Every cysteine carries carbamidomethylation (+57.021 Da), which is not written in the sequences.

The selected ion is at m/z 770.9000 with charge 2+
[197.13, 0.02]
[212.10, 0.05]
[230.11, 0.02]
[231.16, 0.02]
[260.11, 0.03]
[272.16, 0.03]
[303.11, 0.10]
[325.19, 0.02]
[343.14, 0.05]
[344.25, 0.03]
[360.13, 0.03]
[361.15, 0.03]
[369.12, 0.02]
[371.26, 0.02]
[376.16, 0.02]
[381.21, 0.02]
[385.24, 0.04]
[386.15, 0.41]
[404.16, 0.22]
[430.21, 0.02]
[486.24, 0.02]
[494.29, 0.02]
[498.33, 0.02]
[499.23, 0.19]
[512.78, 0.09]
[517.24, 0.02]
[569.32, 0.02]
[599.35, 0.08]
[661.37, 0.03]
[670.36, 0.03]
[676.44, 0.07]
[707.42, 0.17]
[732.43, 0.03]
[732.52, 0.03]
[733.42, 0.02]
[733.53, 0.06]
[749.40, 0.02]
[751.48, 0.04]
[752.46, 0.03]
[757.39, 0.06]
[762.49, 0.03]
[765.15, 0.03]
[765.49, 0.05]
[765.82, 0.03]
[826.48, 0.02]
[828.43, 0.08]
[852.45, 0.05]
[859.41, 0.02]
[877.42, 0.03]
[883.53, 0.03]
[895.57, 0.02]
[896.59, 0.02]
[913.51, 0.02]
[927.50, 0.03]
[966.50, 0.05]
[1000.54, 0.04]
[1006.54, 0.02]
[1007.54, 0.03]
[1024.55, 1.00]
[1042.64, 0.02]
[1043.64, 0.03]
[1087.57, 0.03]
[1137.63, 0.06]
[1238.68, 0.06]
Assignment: [+43.0058]-MQTLPVASALSSHR, probability 99%
Modifications: carbamylation on the N-terminus; Elemental formula: C64H109N21O21S; Precursor error: +1.7 ppm; Precursor neutral mass: 1539.785 Da; Stretches of unproven order: M1-Q2, A9-R14
Labelled peaks:
y10+: 1024.55
b3-H2O+: 386.15
b3+: 404.16
b4-H2O+: 499.23
b2+: 303.11
y10++: 512.78
y8+: 828.43
y11+: 1137.63
y7+: 757.39
y12+: 1238.68
internal-QT-H2O: 212.10
y9+: 927.50
internal-SAL: 272.16
y6+: 670.36
b4+: 517.24
internal-QT: 230.11
y11++: 569.32
internal-PV: 197.13
y10-H2O+: 1006.54
a3+: 376.16

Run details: The sample comes from Homo sapiens. Dissociation method: HCD.